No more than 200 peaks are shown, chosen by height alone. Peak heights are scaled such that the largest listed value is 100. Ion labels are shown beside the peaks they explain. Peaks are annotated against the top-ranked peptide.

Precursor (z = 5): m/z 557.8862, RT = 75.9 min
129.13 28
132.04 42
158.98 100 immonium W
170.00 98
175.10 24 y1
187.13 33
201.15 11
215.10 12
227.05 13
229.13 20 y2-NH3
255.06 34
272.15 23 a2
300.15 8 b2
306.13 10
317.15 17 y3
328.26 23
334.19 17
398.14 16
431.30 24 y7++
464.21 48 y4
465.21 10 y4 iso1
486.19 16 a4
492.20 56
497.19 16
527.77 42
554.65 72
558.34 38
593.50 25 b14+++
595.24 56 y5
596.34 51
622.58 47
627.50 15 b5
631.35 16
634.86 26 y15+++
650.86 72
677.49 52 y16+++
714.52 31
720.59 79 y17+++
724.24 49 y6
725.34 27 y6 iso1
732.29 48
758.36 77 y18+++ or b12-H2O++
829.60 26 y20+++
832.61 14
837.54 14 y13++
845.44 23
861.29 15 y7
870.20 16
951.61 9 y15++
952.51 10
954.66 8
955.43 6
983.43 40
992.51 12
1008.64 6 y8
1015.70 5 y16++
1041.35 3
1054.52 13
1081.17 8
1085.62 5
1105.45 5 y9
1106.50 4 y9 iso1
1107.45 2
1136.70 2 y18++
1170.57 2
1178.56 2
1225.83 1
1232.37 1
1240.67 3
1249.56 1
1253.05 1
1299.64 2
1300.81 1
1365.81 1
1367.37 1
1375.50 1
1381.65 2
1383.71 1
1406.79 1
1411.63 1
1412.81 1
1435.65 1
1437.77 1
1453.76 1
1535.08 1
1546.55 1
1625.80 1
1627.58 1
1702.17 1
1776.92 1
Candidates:
1. WLDVIEKDLHRQFPFHEMFAAR	high
Modified residues: none
Monoisotopic mass: 2784.3959 Da
Explained intensity: 44%
Backbone bonds with an ion: 14 of 21
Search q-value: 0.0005
From protein: TBC1 domain family member 10B (Tbc1d10b, Q8BHL3)
Position in protein: 385-406
Protein's organism: Mus musculus
Neutral mass: 2784.395 Da
Order not shown by the fragments: W1-L2, D3-V4, D8-L9, H10-F13

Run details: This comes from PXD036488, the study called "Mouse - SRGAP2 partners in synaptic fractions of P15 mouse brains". The sample analysed here came from Mus musculus. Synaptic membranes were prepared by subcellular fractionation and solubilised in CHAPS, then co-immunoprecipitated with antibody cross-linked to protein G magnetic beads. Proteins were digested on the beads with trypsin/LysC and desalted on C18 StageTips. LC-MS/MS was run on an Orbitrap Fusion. Experimental condition: strain: Swiss; material: brain synaptic membrane fraction; time: postnatal day 15; extract: co-immunoprecipitation, on-bead tryptic digest. Protease: trypsin. Setup: Orbitrap Fusion, HCD. Fragment masses are of low resolution, good to about 0.5 m/z.